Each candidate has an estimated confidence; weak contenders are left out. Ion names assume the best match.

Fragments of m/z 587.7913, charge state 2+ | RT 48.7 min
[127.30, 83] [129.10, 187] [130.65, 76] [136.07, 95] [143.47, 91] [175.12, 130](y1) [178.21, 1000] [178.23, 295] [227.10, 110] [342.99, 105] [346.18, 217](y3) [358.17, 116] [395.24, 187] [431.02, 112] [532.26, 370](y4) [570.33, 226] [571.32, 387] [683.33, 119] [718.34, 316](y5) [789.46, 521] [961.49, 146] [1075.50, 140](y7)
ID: VDK[GG]WWGNR
Probability: 0.99
Modifications: a diglycine remnant of ubiquitin on K3 | Monoisotopic mass: 1173.5679 Da | Explained intensity: 23% | Bonds covered: 5 of 7 | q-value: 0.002 | Organism: Homo sapiens | Neutral mass: 1173.568 Da | Order taken from the database: D2-K3, G6-N7

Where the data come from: The sample was taken from Homo sapiens. Sample details: strain: HEK293T; material: cells; genotype: mysterin wild type overexpression; extract: K-ε-GG ubiquitin remnant peptide enrichment. Proteins were subjected to digestion with trypsin. Instrument used: Orbitrap Fusion Lumos. Fragmentation used: HCD.